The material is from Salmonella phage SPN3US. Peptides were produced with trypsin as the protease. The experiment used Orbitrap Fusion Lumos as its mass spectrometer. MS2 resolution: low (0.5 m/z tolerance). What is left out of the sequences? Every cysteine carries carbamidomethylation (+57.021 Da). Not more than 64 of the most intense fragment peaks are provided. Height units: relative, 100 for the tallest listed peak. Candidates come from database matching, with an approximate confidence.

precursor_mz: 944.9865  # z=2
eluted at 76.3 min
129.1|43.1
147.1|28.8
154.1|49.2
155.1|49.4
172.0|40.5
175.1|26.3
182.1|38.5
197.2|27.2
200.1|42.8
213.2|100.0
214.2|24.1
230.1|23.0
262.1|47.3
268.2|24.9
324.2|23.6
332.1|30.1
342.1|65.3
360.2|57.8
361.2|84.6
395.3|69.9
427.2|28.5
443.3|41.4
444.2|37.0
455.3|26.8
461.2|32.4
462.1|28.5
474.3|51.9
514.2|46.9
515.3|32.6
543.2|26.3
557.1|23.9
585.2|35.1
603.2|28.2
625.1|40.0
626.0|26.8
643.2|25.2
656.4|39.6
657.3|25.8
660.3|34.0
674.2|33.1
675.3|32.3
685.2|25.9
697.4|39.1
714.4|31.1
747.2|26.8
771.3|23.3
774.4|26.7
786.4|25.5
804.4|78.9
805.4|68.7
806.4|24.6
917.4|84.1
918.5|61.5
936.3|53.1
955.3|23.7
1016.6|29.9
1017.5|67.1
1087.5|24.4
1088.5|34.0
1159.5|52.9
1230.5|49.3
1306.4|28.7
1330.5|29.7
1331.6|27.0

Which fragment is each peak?
y1 +K 147.1 | y2 +D 262.1 | y3 +V 361.2 | y4 +I 474.3 | y5 +E 603.2 | y8 +GSG 804.4 | y9 +L 917.4 | y10 +V 1016.6 | y11 +A 1087.5 | b2 +QA 200.1 | y1-H2O 129.1 | y8-H2O 786.4 | b2-H2O 182.1 | b6-NH3 643.2 | a2 172.0 | a8 774.4 | b6 or y6 660.3 | precursor-H2O++ 936.3 | y9 13C 918.5

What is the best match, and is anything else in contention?
QAPDFTAAAVLGSGEIVDK
Conf.: almost certain, 99%

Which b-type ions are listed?
b2.

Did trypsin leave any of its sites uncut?
None.